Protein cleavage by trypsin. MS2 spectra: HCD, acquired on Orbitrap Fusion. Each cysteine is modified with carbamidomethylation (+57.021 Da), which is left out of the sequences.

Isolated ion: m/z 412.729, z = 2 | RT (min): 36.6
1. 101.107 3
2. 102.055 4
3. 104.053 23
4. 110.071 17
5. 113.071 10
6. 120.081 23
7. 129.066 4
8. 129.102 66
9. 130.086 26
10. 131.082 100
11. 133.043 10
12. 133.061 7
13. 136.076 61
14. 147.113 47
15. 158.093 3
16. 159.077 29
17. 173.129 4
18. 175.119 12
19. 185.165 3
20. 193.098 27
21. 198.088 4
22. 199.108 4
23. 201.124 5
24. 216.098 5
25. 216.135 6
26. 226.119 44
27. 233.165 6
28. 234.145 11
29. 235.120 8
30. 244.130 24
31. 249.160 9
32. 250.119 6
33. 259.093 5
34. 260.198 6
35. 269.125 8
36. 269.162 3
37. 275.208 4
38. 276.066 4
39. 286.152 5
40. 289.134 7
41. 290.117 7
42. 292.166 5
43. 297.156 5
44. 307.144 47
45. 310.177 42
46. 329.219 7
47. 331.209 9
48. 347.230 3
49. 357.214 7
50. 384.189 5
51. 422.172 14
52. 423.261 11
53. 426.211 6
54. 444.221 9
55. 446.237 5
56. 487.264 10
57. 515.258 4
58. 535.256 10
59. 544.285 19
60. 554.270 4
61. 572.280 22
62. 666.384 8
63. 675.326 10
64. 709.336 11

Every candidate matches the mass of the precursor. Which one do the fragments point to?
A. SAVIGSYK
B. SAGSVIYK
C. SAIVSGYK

The answer is B. b and y ions with a match: 4 for A, 6 for B and 4 for C.

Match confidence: very strong, 99%
What each peak is: [(147.11, "y1"), (310.18, "y2"), (423.26, "y3"), (666.38, "y6"), (159.08, "b2"), (216.10, "b3"), (129.10, "y1-H2O"), (130.09, "y1-NH3"), (292.17, "y2-H2O"), (198.09, "b3-H2O"), (384.19, "b5-H2O"), (131.08, "a2"), (226.12, "int. GSV-H2O"), (244.13, "int. GSV"), (357.21, "int. GSVI"), (101.11, "immonium K"), (136.08, "immonium Y")]
Further peaks fit a co-eluting peptide: ERTGAGMLDCK (3+, m/z 413.19): b2 286.15, y2 307.14, y3 422.17, b4 444.22, b5 515.26, y4 535.26, b6 572.28